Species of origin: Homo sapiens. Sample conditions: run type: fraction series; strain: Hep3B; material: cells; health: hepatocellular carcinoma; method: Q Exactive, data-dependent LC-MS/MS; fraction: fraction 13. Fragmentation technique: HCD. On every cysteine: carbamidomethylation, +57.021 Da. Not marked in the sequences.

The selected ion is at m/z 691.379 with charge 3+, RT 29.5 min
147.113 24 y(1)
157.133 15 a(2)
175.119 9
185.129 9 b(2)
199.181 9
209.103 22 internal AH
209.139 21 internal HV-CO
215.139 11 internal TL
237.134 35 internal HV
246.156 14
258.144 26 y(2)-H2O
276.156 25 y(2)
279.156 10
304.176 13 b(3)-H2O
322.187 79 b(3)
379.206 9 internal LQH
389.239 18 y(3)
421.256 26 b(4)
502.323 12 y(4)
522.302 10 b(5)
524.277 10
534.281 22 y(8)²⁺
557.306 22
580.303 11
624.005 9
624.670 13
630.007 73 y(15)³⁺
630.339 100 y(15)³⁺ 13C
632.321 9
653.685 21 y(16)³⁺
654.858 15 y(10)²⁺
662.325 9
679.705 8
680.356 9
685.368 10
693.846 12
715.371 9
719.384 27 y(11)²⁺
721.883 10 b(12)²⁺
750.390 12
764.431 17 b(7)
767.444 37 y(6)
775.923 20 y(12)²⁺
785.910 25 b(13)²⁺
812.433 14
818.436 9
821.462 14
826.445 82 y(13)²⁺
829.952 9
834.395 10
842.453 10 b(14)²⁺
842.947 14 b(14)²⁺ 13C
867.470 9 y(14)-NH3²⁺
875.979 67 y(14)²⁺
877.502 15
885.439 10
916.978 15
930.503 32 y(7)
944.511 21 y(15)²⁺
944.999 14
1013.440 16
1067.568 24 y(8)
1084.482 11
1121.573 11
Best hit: LAHVTLELQHYHQLLEK
Chance of being right: 0.99
Alternative assignments: none
PTMs: none; Elemental formula: C95H150N26O26; Theoretical neutral mass: 2071.1215 Da; Share of listed intensity explained: 75%; Bond coverage: 15 of 16; Source protein: Methionine--tRNA ligase, cytoplasmic (MARS1, P56192); Protein's organism: Homo sapiens; Observed mass: 2071.115 Da